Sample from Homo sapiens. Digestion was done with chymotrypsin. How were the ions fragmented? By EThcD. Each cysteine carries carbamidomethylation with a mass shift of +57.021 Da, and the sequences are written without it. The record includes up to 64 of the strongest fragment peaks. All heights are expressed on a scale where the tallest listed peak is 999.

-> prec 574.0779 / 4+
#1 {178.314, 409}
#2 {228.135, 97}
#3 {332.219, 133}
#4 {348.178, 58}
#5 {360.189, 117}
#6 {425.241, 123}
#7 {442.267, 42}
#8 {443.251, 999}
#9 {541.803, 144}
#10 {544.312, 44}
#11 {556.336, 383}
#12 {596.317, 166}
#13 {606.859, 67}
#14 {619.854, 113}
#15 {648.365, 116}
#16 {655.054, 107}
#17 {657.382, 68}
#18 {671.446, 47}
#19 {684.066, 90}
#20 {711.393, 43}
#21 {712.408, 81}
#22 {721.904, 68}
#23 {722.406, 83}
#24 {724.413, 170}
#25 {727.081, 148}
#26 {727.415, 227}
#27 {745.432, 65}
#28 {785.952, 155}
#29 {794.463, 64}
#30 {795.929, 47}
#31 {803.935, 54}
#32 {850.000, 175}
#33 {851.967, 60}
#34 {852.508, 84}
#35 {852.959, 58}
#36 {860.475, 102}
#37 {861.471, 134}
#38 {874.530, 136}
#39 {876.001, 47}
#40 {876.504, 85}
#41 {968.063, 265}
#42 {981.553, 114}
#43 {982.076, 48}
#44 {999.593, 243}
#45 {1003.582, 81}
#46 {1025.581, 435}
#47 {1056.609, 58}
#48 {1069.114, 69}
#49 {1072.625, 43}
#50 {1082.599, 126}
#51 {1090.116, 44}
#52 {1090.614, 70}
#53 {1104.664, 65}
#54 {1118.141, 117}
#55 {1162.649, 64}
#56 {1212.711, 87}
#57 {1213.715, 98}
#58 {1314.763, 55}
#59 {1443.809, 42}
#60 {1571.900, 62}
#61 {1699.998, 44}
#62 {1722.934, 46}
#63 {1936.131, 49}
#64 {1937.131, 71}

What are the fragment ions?
348.18 = y3, 1072.63 = y10, 1090.61 = y19++, 727.42 = y19+++, 544.31 = z5, 999.59 = z9, 1056.61 = z10, 1212.71 = z11, 606.86 = z11++, 657.38 = z12++, 721.90 = z13++, 785.95 = z14++, 850.00 = z15++, 968.06 = z17++, 228.14 = b2, 360.19 = c3, 596.32 = c5, 724.41 = c6, 852.51 = c7, 981.55 = c8, 1082.60 = c9, 541.80 = c9++, 619.85 = c10++, 648.37 = c11++, 712.41 = c12++, 876.00 = c15++, 982.08 = c17++, 655.05 = c17+++, 684.07 = c18+++, 1090.12 = c19++, 727.08 = c19+++, 1213.72 = z11+H, 1314.76 = z12+H, 1443.81 = z13+H, 1571.90 = z14+H, 1700.00 = z15+H, 1936.13 = z17+H, 722.41 = z13++ iso1, 876.50 = c15++ iso1, 1937.13 = z17+H iso1

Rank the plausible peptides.
1) INDHVKKETRGKIVDLVSEL - very high, 99%